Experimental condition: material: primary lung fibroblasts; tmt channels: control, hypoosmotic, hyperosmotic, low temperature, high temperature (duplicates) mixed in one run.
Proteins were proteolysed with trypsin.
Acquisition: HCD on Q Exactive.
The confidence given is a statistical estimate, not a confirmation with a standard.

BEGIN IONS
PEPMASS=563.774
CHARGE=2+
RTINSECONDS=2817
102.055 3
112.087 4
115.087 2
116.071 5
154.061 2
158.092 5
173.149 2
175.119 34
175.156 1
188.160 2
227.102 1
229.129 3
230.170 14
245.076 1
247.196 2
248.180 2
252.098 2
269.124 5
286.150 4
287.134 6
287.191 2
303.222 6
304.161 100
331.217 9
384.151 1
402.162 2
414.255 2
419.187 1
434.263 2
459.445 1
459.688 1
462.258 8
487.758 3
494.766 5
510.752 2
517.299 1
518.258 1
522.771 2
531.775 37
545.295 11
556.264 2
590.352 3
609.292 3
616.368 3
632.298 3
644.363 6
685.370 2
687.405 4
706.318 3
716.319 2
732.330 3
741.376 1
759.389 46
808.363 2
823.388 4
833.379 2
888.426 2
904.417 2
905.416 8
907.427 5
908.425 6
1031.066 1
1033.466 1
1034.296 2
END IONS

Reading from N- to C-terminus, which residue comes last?
R, arginine.

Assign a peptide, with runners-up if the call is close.
[+229.1629]-TMM[+15.9949]VDER, highly likely, 95%

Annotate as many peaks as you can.
102.055 -> imm E; 112.087 -> imm R-17; 158.092 -> y1-17; 175.119 -> y1; 230.170 -> tag ion; 245.076 -> internal DE; 286.150 -> y2-18; 287.134 -> y2-17; 303.222 -> a1; 304.161 -> y2; 331.217 -> b1; 402.162 -> y3-17; 419.187 -> y3; 434.263 -> a2; 462.258 -> b2; 518.258 -> y4; 531.775 -> precursor-64^2+; 545.295 -> b3-64; 609.292 -> b3; 644.363 -> b4-64; 732.330 -> y6-64; 759.389 -> b5-64; 823.388 -> b5; 888.426 -> b6-64

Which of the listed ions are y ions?
y1, y2, y3 and y4.

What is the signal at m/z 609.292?
m/z 609.292 is identified as b3, representing the first 3 residues (TMM), charge 1+.

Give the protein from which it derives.
Ras association (RalGDS/AF-6) and pleckstrin homology domains 1 (Raph1, F2Z3U3), residues 285 to 291.